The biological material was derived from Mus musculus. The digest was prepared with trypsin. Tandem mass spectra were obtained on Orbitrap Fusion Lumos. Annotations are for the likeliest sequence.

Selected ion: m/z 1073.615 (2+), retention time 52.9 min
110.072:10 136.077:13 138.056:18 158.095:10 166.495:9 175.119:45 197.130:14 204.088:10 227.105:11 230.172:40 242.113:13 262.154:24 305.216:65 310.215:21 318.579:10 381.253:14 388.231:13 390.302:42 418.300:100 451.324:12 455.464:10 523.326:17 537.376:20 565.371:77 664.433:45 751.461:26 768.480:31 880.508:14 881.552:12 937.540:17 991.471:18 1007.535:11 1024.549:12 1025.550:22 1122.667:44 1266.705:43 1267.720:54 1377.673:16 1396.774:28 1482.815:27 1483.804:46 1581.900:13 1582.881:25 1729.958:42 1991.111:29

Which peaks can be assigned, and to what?
175.119 = y1, 388.231 = y4, 768.480 = y8, 881.552 = y9, 1122.667 = y12, 1266.705 = y14, 1482.815 = y16, 418.300 = b1, 565.371 = b2, 664.433 = b3, 751.461 = b4, 880.508 = b5, 937.540 = b6, 1024.549 = b7, 158.095 = y1-NH3, 390.302 = a1, 537.376 = a2, 197.130 = int. PV, 242.113 = int. GSP, 310.215 = int. LPV, 381.253 = int. PVLA, 523.326 = int. PVLAAA, 305.216 = cleaved tag

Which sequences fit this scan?
[+304.2071]-LFVSEGSPGSLPVLAAAAR [0.99]